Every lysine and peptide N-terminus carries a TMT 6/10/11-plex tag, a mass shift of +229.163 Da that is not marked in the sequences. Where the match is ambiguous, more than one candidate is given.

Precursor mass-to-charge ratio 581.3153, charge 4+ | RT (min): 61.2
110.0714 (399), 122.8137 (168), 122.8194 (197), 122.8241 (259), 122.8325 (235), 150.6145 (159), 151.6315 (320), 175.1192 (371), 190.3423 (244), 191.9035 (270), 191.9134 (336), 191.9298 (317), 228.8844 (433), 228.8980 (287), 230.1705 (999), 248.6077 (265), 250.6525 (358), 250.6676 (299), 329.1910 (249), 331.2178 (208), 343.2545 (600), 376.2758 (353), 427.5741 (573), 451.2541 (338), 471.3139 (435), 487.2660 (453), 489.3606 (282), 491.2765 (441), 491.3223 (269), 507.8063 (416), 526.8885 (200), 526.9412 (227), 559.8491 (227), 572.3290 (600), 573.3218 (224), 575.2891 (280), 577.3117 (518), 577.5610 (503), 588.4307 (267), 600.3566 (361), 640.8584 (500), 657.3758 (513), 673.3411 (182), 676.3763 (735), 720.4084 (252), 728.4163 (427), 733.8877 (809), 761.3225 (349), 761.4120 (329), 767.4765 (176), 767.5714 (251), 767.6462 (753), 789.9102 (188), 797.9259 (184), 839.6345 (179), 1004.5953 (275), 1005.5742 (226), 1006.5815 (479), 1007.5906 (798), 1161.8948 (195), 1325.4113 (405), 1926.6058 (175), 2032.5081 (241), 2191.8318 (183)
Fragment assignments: {"175.1192": "y(1) +R", "507.8063": "y(9)^2", "572.3290": "y(10)^2 +E", "640.8584": "y(11)^2 +H", "427.5741": "y(11)^3", "676.3763": "y(12)^2 +A", "451.2541": "y(12)^3", "733.8877": "y(13)^2 +D", "797.9259": "y(14)^2 +Q", "343.2545": "b(1) +L", "471.3139": "b(2) +Q", "600.3566": "b(3) +E", "657.3758": "b(4) +G", "728.4163": "b(5) +A", "110.0714": "imm H", "230.1705": "whole tag"}
Top candidate: LQEGAQDAHEAIRPTSTLR (secure)
Modifications: only the fixed ones
Chemical formula: C95[13C]4H165N30[15N]O33
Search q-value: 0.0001
From protein: DNA topoisomerase 1 (topA, A0A6N2YVR5)
Organism: Lacticaseibacillus rhamnosus
Neutral mass: 2321.232 Da
Residues whose order the peaks leave open: A11-L18

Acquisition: Taxon: Lacticaseibacillus rhamnosus. Sample conditions: strain: BS-Pro-8 (KCTC 15876BP); material: bacterial vesicles (extracellular vesicles and cell-derived vesicles, pooled); method: TMT 6-plex, nano-LC C18, Orbitrap Exploris 480; tmt channels: extracellular vesicles and cell-derived vesicles. The sample was digested using trypsin. Fragmentation by HCD.